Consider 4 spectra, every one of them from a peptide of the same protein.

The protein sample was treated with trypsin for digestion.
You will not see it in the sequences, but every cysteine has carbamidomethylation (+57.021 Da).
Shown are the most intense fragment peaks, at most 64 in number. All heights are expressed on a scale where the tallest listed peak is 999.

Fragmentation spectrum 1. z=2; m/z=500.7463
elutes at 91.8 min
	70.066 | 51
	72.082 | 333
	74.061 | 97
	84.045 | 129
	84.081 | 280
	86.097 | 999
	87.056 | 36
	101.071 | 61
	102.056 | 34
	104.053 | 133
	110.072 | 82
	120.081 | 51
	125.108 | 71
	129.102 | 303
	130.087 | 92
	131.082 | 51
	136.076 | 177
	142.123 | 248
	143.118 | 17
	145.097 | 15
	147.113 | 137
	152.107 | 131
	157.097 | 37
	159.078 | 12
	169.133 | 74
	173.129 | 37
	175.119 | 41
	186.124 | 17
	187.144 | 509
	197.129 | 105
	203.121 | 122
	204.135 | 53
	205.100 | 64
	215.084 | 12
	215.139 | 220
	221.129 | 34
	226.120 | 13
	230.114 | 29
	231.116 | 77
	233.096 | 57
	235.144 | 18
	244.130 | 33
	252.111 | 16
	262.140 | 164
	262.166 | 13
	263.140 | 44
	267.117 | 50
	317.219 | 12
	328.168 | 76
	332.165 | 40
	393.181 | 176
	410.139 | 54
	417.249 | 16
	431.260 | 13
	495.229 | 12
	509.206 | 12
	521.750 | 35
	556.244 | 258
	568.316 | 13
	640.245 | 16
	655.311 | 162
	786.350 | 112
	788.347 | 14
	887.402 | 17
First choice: LTMVYMDK [confident, 99%]
Explained peaks:
72.082: immonium V
74.061: immonium T
84.081: immonium K-NH3
86.097: immonium L/I
104.053: immonium M
129.102: y(1)-H2O
130.087: y(1)-NH3
136.076: immonium Y
147.113: y(1)
187.144: a(2)
197.129: b(2)-H2O
203.121: internal MV-CO
205.100: internal TM-CO
215.084: internal TM-H2O
215.139: b(2)
231.116: internal MV
233.096: internal TM
235.144: internal VY-CO
244.130: y(2)-H2O
262.140: y(2)
263.140: internal VY
328.168: b(3)-H2O
332.165: internal TMV
393.181: y(3)
410.139: internal YMD
495.229: internal TMVY
509.206: internal VYMD
556.244: y(4)
655.311: y(5)
786.350: y(6)
887.402: y(7)

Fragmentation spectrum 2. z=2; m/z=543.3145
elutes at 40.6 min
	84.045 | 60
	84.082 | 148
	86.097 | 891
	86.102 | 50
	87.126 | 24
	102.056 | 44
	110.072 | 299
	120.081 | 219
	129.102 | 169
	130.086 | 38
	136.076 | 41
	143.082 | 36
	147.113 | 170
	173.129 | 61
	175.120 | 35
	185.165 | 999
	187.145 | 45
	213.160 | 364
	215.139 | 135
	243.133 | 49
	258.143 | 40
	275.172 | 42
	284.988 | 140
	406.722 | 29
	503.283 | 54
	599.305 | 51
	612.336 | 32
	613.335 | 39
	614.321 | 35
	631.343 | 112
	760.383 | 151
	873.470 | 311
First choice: LVIEQEVQK [confident, 99%]
Explained peaks:
84.045: immonium E-H2O
84.082: immonium K-NH3
86.097: immonium L/I
102.056: immonium E
129.102: y(1)-H2O
130.086: y(1)-NH3
147.113: y(1)
185.165: a(2)
213.160: b(2)
215.139: internal IE-CO
243.133: internal IE
258.143: y(2)-NH3
275.172: y(2)
503.283: y(4)
613.335: y(5)-H2O
614.321: y(5)-NH3
631.343: y(5)
760.383: y(6)
873.470: y(7)

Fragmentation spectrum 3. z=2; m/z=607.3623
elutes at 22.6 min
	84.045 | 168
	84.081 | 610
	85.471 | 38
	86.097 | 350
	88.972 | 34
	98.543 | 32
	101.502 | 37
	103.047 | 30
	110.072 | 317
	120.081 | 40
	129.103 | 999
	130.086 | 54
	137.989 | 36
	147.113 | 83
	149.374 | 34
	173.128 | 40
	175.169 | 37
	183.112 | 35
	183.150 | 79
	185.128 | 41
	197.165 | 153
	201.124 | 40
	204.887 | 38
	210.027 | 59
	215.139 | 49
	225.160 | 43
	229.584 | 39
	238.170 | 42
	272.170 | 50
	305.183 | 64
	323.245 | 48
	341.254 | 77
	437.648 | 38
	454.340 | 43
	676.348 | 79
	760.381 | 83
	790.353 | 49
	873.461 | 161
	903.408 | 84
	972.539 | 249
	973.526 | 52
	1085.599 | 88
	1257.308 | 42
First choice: KLVIEQEVQK [confident, 99%]
Explained peaks:
84.045: immonium E-H2O
84.081: immonium K-NH3
86.097: immonium L/I
129.103: y(1)-H2O
130.086: y(1)-NH3
147.113: y(1)
225.160: b(2)-NH3
323.245: b(3)-H2O
341.254: b(3)
454.340: b(4)
760.381: y(6)
873.461: y(7)
972.539: y(8)
1085.599: y(9)

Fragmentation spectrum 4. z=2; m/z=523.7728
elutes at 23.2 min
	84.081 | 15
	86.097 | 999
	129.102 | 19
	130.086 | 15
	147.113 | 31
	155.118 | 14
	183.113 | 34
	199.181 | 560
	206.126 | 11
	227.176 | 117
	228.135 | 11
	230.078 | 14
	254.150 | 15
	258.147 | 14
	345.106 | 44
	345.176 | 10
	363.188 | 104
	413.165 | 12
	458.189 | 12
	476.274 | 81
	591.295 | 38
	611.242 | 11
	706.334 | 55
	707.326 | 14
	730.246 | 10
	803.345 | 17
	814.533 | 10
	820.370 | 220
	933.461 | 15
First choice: ILNDDLSEK [confident, 99%]
Explained peaks:
84.081: immonium K-NH3
86.097: immonium L/I
129.102: y(1)-H2O
130.086: y(1)-NH3
147.113: y(1)
199.181: a(2)
227.176: b(2)
228.135: internal LN
230.078: internal ND
258.147: y(2)-H2O
345.106: internal NDD
345.176: y(3)-H2O
363.188: y(3)
458.189: internal LNDD
476.274: y(4)
591.295: y(5)
706.334: y(6)
803.345: y(7)-NH3
820.370: y(7)
933.461: y(8)

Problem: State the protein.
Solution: Type IV secretion system protein CagE (cagE, Q48252, Helicobacter pylori).

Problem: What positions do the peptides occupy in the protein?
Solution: KLVIEQEVQK (13-22), LVIEQEVQK (14-22), ILNDDLSEK (384-392), LTMVYMDK (632-639).

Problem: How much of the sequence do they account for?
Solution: The peptides include 27 of the 983 residues of the protein (3%).